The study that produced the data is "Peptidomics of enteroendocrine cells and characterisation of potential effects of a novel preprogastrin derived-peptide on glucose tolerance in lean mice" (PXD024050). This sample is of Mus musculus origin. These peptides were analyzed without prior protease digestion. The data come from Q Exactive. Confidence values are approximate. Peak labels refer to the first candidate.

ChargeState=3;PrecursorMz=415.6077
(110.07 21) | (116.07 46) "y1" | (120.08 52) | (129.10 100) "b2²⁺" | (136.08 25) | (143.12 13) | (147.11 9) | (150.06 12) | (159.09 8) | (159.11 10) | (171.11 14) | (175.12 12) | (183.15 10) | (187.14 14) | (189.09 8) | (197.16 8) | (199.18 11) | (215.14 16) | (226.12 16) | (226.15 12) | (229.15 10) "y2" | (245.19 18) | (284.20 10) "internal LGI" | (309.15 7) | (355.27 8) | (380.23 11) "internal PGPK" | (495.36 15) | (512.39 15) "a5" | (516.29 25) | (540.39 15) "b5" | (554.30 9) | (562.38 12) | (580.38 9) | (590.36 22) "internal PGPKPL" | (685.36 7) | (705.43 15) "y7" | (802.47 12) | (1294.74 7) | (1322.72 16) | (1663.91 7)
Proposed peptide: KKLGIPGPKPLP (prob. 90%)
Modified residues: none | Molecular formula: C60H105N15O13 | Error: -0.3 ppm | Bonds covered: 4 of 11 | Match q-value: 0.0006 | Residues whose order the peaks leave open: L3-I5, P6-P10